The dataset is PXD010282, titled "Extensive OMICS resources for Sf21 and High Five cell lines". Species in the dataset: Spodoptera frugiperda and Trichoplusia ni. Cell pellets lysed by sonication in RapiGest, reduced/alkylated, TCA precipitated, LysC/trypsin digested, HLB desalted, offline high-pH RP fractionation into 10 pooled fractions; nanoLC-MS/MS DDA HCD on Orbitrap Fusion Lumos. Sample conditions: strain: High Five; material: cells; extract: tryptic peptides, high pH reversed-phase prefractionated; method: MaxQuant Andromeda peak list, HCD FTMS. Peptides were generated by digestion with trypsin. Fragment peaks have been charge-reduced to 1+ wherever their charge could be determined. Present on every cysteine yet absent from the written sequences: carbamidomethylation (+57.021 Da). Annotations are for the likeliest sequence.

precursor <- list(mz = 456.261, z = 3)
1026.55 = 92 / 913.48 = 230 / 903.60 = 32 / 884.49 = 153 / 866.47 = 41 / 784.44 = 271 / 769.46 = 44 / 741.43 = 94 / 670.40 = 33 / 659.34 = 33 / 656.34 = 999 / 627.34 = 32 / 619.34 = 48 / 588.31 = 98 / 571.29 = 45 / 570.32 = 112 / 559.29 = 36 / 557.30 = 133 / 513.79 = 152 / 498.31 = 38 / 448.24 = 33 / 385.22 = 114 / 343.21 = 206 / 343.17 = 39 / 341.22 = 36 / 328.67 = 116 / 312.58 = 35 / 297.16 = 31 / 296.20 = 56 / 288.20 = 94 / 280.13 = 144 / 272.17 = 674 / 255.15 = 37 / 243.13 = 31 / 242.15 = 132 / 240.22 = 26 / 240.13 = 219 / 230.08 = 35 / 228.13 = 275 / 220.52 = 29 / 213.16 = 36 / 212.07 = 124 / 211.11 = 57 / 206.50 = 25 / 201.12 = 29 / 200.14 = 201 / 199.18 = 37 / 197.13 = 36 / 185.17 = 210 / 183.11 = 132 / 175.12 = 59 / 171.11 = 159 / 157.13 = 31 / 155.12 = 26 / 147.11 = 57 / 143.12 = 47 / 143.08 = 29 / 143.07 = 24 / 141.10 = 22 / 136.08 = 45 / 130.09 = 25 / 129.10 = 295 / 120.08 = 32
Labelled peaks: y1 = 175.12 | y2 = 272.17 | y3 = 343.21 | y5 = 559.29 | y6 = 656.34 | y6++ = 328.67 | y7 = 784.44 | y8 = 913.48 | y9 = 1026.55 | y9++ = 513.79 | y10++ = 570.32 | y11++ = 627.34 | b2 = 228.13 | b3 = 341.22 | y2-NH3 = 255.15 | y8-H2O++ = 448.24 | b2-NH3 = 211.11 | b11-NH3++ = 588.31 | a2 = 200.14 | internal-LE = 243.13
ID: LNILEKPTDAPR - firm, 99%
Mods: none; Formula: C60H103N17O19; Theoretical neutral mass: 1365.7616 Da; Bonds covered: 10 of 11; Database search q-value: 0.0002; Measured neutral mass: 1365.761 Da; Residues whose order the peaks leave open: T8-D9